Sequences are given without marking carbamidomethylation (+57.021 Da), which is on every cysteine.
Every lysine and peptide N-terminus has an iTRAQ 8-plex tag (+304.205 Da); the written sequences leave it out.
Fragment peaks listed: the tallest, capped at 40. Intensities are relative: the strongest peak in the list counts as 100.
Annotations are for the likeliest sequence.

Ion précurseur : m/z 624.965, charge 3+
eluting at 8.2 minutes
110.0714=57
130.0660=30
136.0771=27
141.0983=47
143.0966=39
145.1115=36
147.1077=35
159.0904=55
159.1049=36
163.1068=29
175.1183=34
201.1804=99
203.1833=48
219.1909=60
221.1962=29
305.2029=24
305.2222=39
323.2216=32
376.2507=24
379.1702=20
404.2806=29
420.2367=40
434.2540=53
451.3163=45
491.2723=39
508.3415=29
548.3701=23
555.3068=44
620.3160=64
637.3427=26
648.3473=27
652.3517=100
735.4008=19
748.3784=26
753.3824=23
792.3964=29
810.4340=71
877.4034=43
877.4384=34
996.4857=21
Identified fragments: 175.12: y1 +R, 555.31: y5, 652.35: y6 +P, 810.43: y8 +GT, 996.49: y9 +W, 434.25: b1 +E, 491.27: b2 +G, 620.32: b3 +E, 748.38: b4 +Q, 877.40: b5 +E, 735.40: y7-H2O, 792.40: y8-H2O, 379.17: PGSH internal, 110.07: immonium H, 159.09: immonium W
Candidate: EGEQEWGTPGSHVR
Reliability: almost certain
Chemical formula: C73[13C]7H121N24[15N]O27
Calculated mass: 1871.9069 Da
Cleavages seen: 9 of 13
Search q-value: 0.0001
Precursor neutral mass: 1871.873 Da

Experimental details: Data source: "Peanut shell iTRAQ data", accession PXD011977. The origin of the sample is Arachis hypogaea. Recorded for this sample: run type: fraction series; material: shell; extract: high-pH reversed-phase peptide fraction; itraq channels: mixed treatment conditions. Proteins were subjected to digestion with trypsin. MS instrument: TripleTOF 5600.